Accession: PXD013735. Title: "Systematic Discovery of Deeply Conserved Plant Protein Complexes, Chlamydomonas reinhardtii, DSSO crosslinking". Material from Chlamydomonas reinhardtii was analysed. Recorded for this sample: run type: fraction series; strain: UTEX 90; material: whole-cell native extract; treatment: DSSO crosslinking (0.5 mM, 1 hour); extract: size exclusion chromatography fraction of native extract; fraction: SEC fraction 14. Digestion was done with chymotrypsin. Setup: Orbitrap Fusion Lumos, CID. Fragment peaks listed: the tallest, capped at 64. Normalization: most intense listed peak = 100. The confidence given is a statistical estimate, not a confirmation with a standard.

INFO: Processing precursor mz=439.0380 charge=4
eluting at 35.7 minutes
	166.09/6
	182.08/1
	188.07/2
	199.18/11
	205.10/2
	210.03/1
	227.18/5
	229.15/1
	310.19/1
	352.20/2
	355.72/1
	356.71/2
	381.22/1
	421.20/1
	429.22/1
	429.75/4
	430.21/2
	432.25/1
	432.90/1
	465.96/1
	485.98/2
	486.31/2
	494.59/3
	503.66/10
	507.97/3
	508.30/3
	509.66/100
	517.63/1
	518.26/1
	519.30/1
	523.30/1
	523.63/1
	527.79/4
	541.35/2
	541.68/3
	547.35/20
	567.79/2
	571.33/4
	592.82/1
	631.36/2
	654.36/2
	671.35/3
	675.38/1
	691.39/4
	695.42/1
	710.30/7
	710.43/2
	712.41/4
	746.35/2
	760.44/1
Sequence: IIAGKDKGKVGTIIKVL [favoured]
Interpreted peaks: y14+++ (485.98), y15+++ (509.66), y16+++ (547.35), b2 (227.18), b16+++ (541.35), a2 (199.18), y14+++ isotope (486.31), b16+++ isotope (541.68)